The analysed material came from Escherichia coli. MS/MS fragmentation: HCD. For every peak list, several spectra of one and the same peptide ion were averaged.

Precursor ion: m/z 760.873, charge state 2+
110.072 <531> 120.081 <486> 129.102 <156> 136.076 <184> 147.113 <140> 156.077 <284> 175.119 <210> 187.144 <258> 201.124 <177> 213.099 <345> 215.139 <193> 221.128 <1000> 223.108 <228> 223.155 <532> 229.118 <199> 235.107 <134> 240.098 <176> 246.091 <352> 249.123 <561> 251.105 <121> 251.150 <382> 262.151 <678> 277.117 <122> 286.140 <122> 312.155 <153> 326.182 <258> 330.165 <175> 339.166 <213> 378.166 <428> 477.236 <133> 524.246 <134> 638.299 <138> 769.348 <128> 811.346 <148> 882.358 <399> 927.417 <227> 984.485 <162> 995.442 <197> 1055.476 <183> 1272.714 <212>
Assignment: ITDFQDYQAIIGH
Estimated probability: 99%
Not ruled out: -
Modifications: none | Chemical formula: C69H101N17O22 | Calculated mass: 1519.7307 Da | Bonds covered: 6 of 12 | Source protein: Lipopolysaccharide export system permease protein LptF (lptF, P0AF98) | Position in protein: 224-236 | Protein's organism: Escherichia coli
Fragment matches:
| m/z | ion |
|---|---|
| 156.077 | y1 +H |
| 213.099 | y2 +G |
| 326.182 | y3 +I |
| 215.139 | b2 +IT |
| 330.165 | b3 +D |
| 477.236 | b4 +F |
| 312.155 | b3-H2O |
| 187.144 | a2 |
| 110.072 | Imm-H |
| 120.081 | Imm-F |
| 136.076 | Imm-Y |